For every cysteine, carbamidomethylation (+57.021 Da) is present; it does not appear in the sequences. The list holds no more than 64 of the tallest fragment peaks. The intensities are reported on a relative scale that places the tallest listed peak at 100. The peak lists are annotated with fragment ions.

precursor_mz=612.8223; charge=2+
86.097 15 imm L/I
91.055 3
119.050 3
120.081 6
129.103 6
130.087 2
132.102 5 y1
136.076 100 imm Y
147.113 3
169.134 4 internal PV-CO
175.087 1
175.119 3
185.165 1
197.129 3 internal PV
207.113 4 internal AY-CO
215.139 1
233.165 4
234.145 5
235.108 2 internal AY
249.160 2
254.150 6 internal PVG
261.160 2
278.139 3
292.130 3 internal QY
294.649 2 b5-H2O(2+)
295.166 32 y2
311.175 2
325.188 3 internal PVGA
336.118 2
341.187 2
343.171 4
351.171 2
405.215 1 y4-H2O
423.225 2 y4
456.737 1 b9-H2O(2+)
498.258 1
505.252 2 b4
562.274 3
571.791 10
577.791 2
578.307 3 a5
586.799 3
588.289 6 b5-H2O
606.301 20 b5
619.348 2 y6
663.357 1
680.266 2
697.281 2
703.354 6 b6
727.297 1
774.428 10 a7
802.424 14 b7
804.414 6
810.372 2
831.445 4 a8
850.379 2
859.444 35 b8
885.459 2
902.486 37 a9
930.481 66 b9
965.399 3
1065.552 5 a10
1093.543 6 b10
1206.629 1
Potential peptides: {"RGQYTPVGAYL": "secure"}
Molecular formula: C56H85N15O16 | Monoisotopic mass: 1223.6299 Da | Matched intensity: 81% | Cleavages seen: 7 of 10 | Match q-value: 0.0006 | Neutral mass: 1223.630 Da | Peptide ends: one end was not made by the enzyme

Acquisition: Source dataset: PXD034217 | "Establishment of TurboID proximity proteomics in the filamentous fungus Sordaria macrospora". Sample from Sordaria macrospora. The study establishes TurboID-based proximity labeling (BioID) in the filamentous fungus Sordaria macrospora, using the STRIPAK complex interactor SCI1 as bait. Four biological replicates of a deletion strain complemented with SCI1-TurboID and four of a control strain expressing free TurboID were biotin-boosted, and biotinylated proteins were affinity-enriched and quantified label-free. Conditions of this sample: material: mycelium; medium: Sordaria Westergaard's medium with 50 nM biotin and 40 mg/L arginine; time: 4 days growth; treatment: biotin boost 10 µM, 30 min; extract: biotin affinity purification (Strep-Tactin). Proteins were cut into peptides with trypsin. Source instrument: Q Exactive HF. Fragment m/z values are singly charged equivalents where a charge could be assigned, and as recorded otherwise.